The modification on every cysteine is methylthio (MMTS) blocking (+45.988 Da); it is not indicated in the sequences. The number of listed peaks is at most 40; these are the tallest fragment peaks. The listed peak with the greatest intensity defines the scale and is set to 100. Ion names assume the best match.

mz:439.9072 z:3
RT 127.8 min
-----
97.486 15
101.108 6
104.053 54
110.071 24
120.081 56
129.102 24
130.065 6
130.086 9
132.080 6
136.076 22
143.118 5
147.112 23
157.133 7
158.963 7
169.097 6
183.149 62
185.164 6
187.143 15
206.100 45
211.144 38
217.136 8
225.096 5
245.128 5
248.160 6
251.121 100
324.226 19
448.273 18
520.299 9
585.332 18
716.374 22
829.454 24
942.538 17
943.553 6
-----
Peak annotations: immonium K at 101.11, immonium M at 104.05, immonium H at 110.07, immonium F at 120.08, y1-H2O at 129.10, y1-NH3 at 130.09, y1 at 147.11, internal-PL-CO at 183.15, internal-PL at 211.14, internal-HS at 225.10, internal-FP at 245.13, y2 at 248.16, a2 at 251.12, internal-PLL at 324.23, y4 at 448.27, y9 2+ at 520.30, y5 at 585.33, y6 at 716.37, y7 at 829.45, y8 at 942.54
Peptide matches:
1. MFPLLMHSLTK (confidence 0.99)
Calculated monoisotopic mass: 1316.6985 Da
Bond coverage: 8 of 10
Source protein: Protein transport protein SEC24 (SEC24, P40482)
Location: 709-719
Protein's organism: Saccharomyces cerevisiae
Precursor neutral mass: 1316.700 Da

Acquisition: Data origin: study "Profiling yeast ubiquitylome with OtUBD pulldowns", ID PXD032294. The sample is from Saccharomyces cerevisiae. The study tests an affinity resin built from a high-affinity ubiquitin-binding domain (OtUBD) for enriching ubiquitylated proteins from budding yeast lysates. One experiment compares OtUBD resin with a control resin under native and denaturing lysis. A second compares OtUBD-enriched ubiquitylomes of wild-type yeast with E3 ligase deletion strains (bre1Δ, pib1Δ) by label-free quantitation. Sample details: material: whole cell lysate, affinity pulldown eluate; medium: YPD; time: mid-exponential phase. Enzyme used for proteolysis: trypsin. Instrument used: Q Exactive.